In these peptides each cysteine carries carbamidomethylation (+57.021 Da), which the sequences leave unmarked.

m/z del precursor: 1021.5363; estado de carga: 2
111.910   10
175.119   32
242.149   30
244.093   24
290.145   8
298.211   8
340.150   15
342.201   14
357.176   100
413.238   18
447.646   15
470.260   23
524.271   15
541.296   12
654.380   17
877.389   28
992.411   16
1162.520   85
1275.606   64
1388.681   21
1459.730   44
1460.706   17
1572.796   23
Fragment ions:
175.12 y1
242.15 b2
244.09 QD internal
290.15 y2
298.21 IIA internal
340.15 b3-NH3
342.20 DII internal
357.18 b3
413.24 DIIA internal
470.26 b4
654.38 b6
877.39 y7
992.41 y8
1162.52 y10
1275.61 y11
1388.68 y12
1459.73 y13
1572.80 y14
Top candidate: LQDIIAILGLDELSEEDR (99%)
Modified residues: none | Molecular formula: C88H148N22O33 | Backbone bonds with an ion: 11 of 17 | Protein's organism: Synechococcus elongatus | Peptide ends: one end was not made by the enzyme | Order not shown by the fragments: L1-Q2, G9-L10, E12-E16

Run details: Sample organism: Synechococcus elongatus PCC 7942 = FACHB-805. Conditions of this sample: strain: PCC 7942; material: isolated thylakoid membranes; genotype: wild type; medium: BG11; treatment: growth light (40 µmol photons m-2 s-1); time: 14 days. Protease for the digest: trypsin. The instrument used was Q Exactive.